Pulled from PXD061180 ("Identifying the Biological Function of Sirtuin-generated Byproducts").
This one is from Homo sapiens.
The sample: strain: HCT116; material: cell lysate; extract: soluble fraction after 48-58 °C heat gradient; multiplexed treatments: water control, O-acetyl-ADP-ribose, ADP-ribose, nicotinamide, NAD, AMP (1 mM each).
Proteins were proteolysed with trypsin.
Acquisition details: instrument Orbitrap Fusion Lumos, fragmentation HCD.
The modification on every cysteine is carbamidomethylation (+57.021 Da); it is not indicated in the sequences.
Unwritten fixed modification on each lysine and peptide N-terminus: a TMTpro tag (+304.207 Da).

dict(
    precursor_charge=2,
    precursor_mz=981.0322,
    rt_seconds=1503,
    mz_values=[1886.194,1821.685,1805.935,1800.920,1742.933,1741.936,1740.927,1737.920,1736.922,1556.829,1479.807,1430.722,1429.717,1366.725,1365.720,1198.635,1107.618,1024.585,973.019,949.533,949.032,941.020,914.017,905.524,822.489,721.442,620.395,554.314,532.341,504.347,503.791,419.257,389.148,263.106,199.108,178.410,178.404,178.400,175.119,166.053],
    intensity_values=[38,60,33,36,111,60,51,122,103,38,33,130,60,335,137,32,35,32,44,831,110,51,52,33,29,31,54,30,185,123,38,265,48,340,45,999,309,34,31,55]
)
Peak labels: 175.119 y(1), 1429.717 y(13), 419.257 b(1), 532.341 b(2), 1365.720 y(13)-CH4SO, 504.347 a(2), 949.032 parent-CH4SO++
Proposed sequence: NIPAGLQSM(+15.99)NQALQR [tentative, 60%]
Precursor neutral mass: 1960.050 Da